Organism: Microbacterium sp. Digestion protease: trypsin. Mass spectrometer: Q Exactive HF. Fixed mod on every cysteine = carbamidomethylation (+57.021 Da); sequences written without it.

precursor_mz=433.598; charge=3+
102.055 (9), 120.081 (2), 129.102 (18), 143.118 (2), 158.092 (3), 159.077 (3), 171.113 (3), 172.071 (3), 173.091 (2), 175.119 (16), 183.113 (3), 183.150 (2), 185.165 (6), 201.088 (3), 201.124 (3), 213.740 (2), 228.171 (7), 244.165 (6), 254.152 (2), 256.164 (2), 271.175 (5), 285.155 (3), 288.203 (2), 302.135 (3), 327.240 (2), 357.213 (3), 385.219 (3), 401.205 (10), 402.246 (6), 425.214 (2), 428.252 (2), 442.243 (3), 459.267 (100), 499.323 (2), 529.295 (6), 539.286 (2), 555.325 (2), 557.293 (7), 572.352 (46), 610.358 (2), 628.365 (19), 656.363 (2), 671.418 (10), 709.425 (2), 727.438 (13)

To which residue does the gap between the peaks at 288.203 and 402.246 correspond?
gap=114.043; residue=asparagine (N); residue mass=114.043

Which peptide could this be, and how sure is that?
VKVTAEVIGNLR [fairly high]

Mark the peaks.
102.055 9 Imm-E
120.081 2 ?
129.102 18 ?
143.118 2 int IG-CO
158.092 3 y(1)-NH3+
159.077 3 ?
171.113 3 int IG
172.071 3 int GN
173.091 2 int TA
175.119 16 y(1)+
183.113 3 int VT-H2O
183.150 2 ?
185.165 6 ?
201.088 3 int AE
201.124 3 int VT
213.740 2 ?
228.171 7 b(2)+
244.165 6 ?
254.152 2 ?
256.164 2 ?
271.175 5 y(2)-NH3+
285.155 3 int IGN
288.203 2 y(2)+
302.135 3 int TAE
327.240 2 b(3)+
357.213 3 ?
385.219 3 y(3)-NH3+
401.205 10 int VTAE
402.246 6 y(3)+
425.214 2 ?
428.252 2 ?
442.243 3 y(4)-NH3+
459.267 100 y(4)+
499.323 2 b(5)+
529.295 6 ?
539.286 2 ?
555.325 2 y(5)-NH3+
557.293 7 ?
572.352 46 y(5)+
610.358 2 b(6)-H2O+
628.365 19 b(6)+
656.363 2 ?
671.418 10 y(6)+
709.425 2 b(7)-H2O+
727.438 13 b(7)+

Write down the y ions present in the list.
y1, y2, y3, y4, y5 and y6.